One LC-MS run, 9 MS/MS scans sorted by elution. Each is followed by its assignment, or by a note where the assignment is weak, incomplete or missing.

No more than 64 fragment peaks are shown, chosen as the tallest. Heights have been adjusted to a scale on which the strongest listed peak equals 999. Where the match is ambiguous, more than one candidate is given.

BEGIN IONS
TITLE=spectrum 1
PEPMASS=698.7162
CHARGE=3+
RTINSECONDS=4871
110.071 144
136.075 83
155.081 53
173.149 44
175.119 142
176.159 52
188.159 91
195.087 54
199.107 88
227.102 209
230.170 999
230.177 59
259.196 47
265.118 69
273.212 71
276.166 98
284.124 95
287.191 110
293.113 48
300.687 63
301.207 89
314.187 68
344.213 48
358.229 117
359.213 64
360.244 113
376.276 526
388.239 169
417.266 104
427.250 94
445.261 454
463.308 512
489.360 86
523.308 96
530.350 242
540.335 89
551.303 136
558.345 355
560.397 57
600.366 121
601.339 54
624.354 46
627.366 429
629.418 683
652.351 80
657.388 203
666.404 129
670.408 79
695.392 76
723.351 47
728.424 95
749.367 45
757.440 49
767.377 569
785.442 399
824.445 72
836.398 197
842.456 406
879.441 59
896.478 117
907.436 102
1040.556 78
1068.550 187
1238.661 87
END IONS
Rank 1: [TMT6plex]-AGSIS[Dehydrated]ASGPELQGAGHSK[TMT6plex]
Match confidence: more likely than not
Alternative assignments: [TMT6plex]-AGSISAS[Dehydrated]GPELQGAGHSK[TMT6plex] (less likely)
Positional isomers that this scan does not fully resolve.
Interpreted peaks (best match): 376.276 y1 +K[TMT6plex], 463.308 y2 +S, 600.366 y3 +H, 300.687 y3 2+, 657.388 y4 +G, 728.424 y5 +A, 301.207 b1 +[TMT6plex]-A, 358.229 b2 +G, 445.261 b3 +S, 558.345 b4 +I, 627.366 b5 +S[Dehydrated], 785.442 b7 +AS, 842.456 b8 +G, 1068.550 b10 +PE, 896.478 y7-NH3, 427.250 b3-H2O, 540.335 b4-H2O, 824.445 b8-H2O, 273.212 a1, 417.266 a3, 530.350 a4, 757.440 a7, 1040.556 a10, 155.081 int(GP), 195.087 int(GH), 199.107 int(PE-CO), 227.102 int(PE), 284.124 int(GPE), 110.071 imm(H), 230.170 intact tag

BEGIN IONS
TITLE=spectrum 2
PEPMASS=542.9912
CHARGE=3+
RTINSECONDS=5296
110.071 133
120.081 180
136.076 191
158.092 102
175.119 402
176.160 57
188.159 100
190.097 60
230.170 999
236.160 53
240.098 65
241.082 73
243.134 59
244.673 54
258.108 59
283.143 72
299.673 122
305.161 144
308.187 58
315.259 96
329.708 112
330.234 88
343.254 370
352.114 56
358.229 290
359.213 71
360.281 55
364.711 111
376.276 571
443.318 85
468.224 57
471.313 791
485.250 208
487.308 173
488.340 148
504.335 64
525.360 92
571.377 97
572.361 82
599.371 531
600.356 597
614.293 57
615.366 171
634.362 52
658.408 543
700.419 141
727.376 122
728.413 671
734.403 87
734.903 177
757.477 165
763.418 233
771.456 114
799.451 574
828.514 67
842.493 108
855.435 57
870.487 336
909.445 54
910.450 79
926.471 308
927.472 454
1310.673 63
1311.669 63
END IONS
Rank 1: [TMT6plex]-LQQEAAVAT[Dehydrated]QK[TMT6plex]
Match confidence: highly likely
Interpreted peaks: 376.276 y1 +K[TMT6plex], 504.335 y2 +Q, 658.408 y4 +AT[Dehydrated], 329.708 y4 2+, 757.477 y5 +V, 828.514 y6 +A, 343.254 b1 +[TMT6plex]-L, 471.313 b2 +Q, 599.371 b3 +Q, 728.413 b4 +E, 799.451 b5 +A, 870.487 b6 +A, 487.308 y2-NH3, 315.259 a1, 443.318 a2, 571.377 a3, 700.419 a4, 771.456 a5, 842.493 a6, 240.098 int(QE-H2O), 258.108 int(QE), 230.170 intact tag

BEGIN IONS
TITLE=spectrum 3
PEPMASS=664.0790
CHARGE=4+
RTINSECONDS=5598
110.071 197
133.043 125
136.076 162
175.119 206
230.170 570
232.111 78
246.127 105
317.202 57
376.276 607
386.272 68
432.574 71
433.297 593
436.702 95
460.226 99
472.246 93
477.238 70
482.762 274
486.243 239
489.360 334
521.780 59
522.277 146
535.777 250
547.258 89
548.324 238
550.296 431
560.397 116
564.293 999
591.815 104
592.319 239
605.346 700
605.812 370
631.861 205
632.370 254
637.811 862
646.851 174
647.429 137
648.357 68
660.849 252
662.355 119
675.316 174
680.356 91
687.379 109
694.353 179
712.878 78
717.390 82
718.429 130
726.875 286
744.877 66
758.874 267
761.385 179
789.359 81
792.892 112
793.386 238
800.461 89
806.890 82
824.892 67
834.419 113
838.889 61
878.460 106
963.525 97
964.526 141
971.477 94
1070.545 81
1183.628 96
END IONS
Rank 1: [TMT6plex]-RPHETGGYM[Oxidation]LEC[Carbamidomethyl]VC[Carbamidomethyl]LGN[Deamidated]GK[TMT6plex]
Match confidence: almost certain
Interpreted peaks: 376.276 y1 +K[TMT6plex], 433.297 y2 +G, 548.324 y3 +N[Deamidated], 605.346 y4 +G, 718.429 y5 +L, 878.460 y6 +C[Carbamidomethyl], 386.272 b1 +[TMT6plex]-R, 964.526 b7, 482.762 b7 2+, 564.293 b8 2+ +Y, 637.811 b9 2+ +M[Oxidation], 694.353 b10 2+ +L, 758.874 b11 2+ +E, 838.889 b12 2+ +C[Carbamidomethyl], 110.071 imm(H), 133.043 imm(C(cam)), 136.076 imm(Y), 230.170 intact tag

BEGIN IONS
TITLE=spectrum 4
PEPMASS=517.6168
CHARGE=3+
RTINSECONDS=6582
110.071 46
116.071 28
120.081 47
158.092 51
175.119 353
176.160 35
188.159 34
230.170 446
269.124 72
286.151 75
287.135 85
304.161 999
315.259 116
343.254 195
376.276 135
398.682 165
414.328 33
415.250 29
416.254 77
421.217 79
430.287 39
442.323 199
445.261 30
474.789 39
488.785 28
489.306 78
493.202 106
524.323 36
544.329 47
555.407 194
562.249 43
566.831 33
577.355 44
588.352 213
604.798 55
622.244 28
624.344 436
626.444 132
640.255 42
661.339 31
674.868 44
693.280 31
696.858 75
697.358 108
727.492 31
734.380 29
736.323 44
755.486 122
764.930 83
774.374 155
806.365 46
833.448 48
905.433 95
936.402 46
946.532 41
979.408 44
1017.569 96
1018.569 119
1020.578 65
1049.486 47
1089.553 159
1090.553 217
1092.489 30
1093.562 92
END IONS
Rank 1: [TMT6plex]-LVLAEAQVGDER + a sodium ion in place of a proton (+21.982 Da) (site open)
Match confidence: highly likely
Interpreted peaks: 175.119 y1 +R, 304.161 y2 +E, 398.682 y7 2+, 604.798 y11 2+, 343.254 b1 +[TMT6plex]-L, 442.323 b2 +V, 555.407 b3 +L, 626.444 b4 +A, 755.486 b5 +E, 158.092 y1-NH3, 286.151 y2-H2O, 287.135 y2-NH3, 979.408 y9-NH3, 1092.489 y10-NH3, 315.259 a1, 414.328 a2, 727.492 a5, 230.170 intact tag

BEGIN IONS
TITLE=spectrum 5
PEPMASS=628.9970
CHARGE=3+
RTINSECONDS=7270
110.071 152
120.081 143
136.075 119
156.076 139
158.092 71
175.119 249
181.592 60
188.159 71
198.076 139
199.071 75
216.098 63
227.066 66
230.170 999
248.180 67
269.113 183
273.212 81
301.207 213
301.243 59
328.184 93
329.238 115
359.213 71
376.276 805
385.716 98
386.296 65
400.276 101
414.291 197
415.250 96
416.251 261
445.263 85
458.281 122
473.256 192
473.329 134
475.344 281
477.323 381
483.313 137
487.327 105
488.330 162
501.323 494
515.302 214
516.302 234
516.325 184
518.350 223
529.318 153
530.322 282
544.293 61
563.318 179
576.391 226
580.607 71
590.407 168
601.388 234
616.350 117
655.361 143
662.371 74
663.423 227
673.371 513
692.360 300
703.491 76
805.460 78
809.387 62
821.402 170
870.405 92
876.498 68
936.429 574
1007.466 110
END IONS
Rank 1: [TMT6plex]-WFEEN[Deamidated]ASQSTVK[TMT6plex]
Match confidence: almost certain
Interpreted peaks: 376.276 y1 +K[TMT6plex], 475.344 y2 +V, 576.391 y3 +T, 663.423 y4 +S, 416.251 b1 +[TMT6plex]-W, 563.318 b2 +F, 692.360 b3 +E, 821.402 b4 +E, 936.429 b5 +N[Deamidated], 1007.466 b6 +A, 120.081 imm(F), 230.170 intact tag

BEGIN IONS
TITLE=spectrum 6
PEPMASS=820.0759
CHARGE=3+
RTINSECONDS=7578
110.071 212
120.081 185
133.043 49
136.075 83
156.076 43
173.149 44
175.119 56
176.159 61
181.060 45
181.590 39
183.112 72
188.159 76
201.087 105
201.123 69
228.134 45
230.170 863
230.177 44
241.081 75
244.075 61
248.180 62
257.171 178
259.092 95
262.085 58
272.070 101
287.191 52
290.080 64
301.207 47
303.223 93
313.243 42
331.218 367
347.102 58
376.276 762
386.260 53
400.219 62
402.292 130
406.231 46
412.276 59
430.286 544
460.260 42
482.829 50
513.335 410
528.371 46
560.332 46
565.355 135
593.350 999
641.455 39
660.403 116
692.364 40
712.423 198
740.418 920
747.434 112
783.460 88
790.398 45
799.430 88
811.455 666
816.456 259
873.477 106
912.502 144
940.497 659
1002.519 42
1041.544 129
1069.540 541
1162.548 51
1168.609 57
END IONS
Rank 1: [TMT6plex]-TVYFAEEVQC[Carbamidomethyl]EGS[Dehydrated]SFHK[TMT6plex]
Match confidence: highly likely
Interpreted peaks: 376.276 y1 +K[TMT6plex], 513.335 y2 +H, 257.171 y2 2+, 660.403 y3 +F, 747.434 y4 +S, 816.456 y5 +S[Dehydrated], 873.477 y6 +G, 1002.519 y7 +E, 1162.548 y8 +C[Carbamidomethyl], 331.218 b1 +[TMT6plex]-T, 430.286 b2 +V, 593.350 b3 +Y, 740.418 b4 +F, 811.455 b5 +A, 940.497 b6 +E, 1069.540 b7 +E, 1168.609 b8 +V, 799.430 y5-NH3, 400.219 y5-NH3 2+, 412.276 b2-H2O, 303.223 a1, 402.292 a2, 565.355 a3, 712.423 a4, 783.460 a5, 912.502 a6, 1041.544 a7, 201.087 int(AE), 228.134 int(VQ), 241.081 int(EE-H2O), 259.092 int(EE), 262.085 int(C[Carbamidomethyl]E-CO), 272.070 int(C[Carbamidomethyl]E-H2O), 290.080 int(C[Carbamidomethyl]E), 347.102 int(C[Carbamidomethyl]EG), 110.071 imm(H), 120.081 imm(F), 133.043 imm(C(cam)), 136.075 imm(Y), 230.170 intact tag

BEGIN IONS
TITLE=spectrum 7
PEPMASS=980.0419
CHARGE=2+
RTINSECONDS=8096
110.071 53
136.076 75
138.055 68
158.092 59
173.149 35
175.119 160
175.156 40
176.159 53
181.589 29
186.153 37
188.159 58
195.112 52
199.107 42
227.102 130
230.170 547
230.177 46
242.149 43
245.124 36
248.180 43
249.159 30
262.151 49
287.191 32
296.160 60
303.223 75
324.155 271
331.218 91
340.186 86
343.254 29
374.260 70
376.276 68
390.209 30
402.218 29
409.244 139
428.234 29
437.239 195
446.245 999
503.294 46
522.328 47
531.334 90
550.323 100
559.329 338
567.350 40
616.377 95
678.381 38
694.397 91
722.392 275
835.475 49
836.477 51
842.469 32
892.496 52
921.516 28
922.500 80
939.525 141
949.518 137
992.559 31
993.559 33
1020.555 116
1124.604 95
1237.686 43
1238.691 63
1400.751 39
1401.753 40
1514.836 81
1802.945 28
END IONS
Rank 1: [TMT6plex]-TDIYIGGAPPEILQSR
Match confidence: almost certain
Interpreted peaks: 175.119 y1 +R, 262.151 y2 +S, 390.209 y3 +Q, 503.294 y4 +L, 616.377 y5 +I, 842.469 y7 +PE, 939.525 y8 +P, 1124.604 y11 +GGA, 1237.686 y12 +I, 1400.751 y13 +Y, 331.218 b1 +[TMT6plex]-T, 446.245 b2 +D, 559.329 b3 +I, 722.392 b4 +Y, 835.475 b5 +I, 892.496 b6 +G, 949.518 b7 +G, 1020.555 b8 +A, 158.092 y1-NH3, 245.124 y2-NH3, 921.516 y8-H2O, 922.500 y8-NH3, 992.559 y9-H2O, 428.234 b2-H2O, 303.223 a1, 531.334 a3, 694.397 a4, 195.112 int(PP), 199.107 int(PE-CO), 227.102 int(PE), 242.149 int(LQ), 324.155 int(PPE), 340.186 int(PEI), 437.239 int(PPEI), 550.323 int(PPEIL), 678.381 int(PPEILQ), 136.076 imm(Y), 230.170 intact tag, 836.477 b5 iso1, 993.559 y9-H2O iso1, 1238.691 y12 iso1, 1401.753 y13 iso1

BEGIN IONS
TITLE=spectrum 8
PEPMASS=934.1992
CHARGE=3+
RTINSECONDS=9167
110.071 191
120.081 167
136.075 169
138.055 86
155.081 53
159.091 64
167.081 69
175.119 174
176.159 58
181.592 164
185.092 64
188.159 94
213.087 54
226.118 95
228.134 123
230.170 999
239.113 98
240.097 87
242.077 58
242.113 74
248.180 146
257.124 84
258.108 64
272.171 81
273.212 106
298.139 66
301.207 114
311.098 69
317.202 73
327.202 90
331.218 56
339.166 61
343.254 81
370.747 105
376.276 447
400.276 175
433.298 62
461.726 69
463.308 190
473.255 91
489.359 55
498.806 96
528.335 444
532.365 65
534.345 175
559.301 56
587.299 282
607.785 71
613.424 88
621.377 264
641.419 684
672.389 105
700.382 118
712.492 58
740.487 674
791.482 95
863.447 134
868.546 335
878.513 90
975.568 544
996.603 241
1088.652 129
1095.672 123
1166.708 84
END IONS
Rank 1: [TMT6plex]-AVQLVQQVASSN[Deamidated]GSILPSGLSASK[TMT6plex]
Match confidence: highly likely
Interpreted peaks: 376.276 y1 +K[TMT6plex], 463.308 y2 +S, 534.345 y3 +A, 621.377 y4 +S, 791.482 y6 +GL, 878.513 y7 +S, 975.568 y8 +P, 1088.652 y9 +L, 301.207 b1 +[TMT6plex]-A, 400.276 b2 +V, 528.335 b3 +Q, 641.419 b4 +L, 740.487 b5 +V, 868.546 b6 +Q, 996.603 b7 +Q, 1095.672 b8 +V, 1166.708 b9 +A, 273.212 a1, 613.424 a4, 712.492 a5, 167.081 int(PS-H2O), 185.092 int(PS), 228.134 int(VQ), 242.113 int(PSG), 257.124 int(QQ), 230.170 intact tag

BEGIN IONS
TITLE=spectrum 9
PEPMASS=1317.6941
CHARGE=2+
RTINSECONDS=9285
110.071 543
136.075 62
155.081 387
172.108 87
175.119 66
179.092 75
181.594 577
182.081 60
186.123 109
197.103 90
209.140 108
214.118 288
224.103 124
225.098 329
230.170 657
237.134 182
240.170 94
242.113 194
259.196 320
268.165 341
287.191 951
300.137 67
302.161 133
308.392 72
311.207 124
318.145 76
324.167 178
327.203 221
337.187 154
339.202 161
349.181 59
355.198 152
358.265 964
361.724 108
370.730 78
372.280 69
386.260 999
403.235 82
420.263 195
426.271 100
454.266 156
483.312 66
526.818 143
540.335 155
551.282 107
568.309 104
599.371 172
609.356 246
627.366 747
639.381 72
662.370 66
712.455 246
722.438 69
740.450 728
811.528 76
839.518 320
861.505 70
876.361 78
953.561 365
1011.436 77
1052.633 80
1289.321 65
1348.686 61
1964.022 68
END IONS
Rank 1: [TMT6plex]-GVPGSIVNVSSMVSHVTYPGLAAY
Match confidence: highly likely
Interpreted peaks: 182.081 y1 +Y, 287.191 b1 +[TMT6plex]-G, 386.260 b2 +V, 483.312 b3 +P, 540.335 b4 +G, 627.366 b5 +S, 740.450 b6 +I, 839.518 b7 +V, 953.561 b8 +N, 1052.633 b9 +V, 609.356 b5-H2O, 722.438 b6-H2O, 259.196 a1, 358.265 a2, 599.371 a5, 712.455 a6, 811.528 a7, 155.081 int(PG), 186.123 int(VN-CO), 197.103 int(SH-CO), 209.140 int(HV-CO), 214.118 int(VN), 224.103 int(PGS-H2O), 225.098 int(SH), 237.134 int(HV), 242.113 int(PGS), 268.165 int(PGL), 318.145 int(YPG), 324.167 int(VSH), 327.203 int(IVN), 339.202 int(PGLA), 355.198 int(PGSI), 426.271 int(IVNV), 454.266 int(PGSIV), 568.309 int(PGSIVN), 110.071 imm(H), 136.075 imm(Y), 230.170 intact tag

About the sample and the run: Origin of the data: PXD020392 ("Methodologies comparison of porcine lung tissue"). The sample originates from Sus scrofa domesticus. Sample details: material: lung tissue; tmt mix: control and hydrogen sulfide inhalation lung samples; fraction: fraction 4. enzyme=trypsin. Acquisition details: instrument Orbitrap Fusion Lumos, fragmentation HCD.